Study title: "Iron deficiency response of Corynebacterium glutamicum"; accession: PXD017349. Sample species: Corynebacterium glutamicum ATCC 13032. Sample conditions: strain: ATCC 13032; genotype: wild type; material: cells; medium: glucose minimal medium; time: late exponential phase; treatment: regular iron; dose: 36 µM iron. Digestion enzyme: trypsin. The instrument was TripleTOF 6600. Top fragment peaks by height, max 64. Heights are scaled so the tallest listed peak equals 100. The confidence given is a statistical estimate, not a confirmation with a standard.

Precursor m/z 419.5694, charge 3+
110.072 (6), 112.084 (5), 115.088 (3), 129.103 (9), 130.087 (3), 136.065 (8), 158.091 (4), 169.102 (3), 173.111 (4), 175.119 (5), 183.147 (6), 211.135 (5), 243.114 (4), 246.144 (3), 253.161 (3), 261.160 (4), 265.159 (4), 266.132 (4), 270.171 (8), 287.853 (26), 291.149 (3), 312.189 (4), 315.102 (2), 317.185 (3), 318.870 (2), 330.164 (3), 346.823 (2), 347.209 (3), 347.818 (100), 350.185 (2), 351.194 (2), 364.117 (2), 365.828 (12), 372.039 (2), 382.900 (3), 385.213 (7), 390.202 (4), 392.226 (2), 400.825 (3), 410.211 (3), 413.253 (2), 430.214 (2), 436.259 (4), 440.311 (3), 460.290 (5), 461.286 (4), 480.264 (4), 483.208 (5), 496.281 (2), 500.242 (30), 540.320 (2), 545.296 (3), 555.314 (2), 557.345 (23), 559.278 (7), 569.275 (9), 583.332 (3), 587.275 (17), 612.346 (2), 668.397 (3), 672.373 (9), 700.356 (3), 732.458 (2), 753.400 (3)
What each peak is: 175.119 [y1 +R], 347.209 [y3 +TA], 460.290 [y4 +L], 557.345 [y5 +P], 385.213 [b3 +RID], 500.242 [b4 +D], 587.275 [b5 +S], 700.356 [b6 +L], 158.091 [y1-NH3], 540.320 [y5-NH3], 270.171 [y5-H2O^2], 253.161 [b2-NH3], 569.275 [b5-H2O], 390.202 [b7-H2O^2], 559.278 [a5], 312.189 [PLT internal]
Ranking:
1) RIDDSLPLTAR, probability 99%
Precursor error: -1.7 ppm; Intensity explained: 31%; Backbone bonds with an ion: 7 of 10; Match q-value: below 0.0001; From protein: Acetyltransferases, including N-acetylases of ribosomal proteins (Cgl1423, Q8NQL1); Taxon: Corynebacterium glutamicum; Neutral mass: 1255.686 Da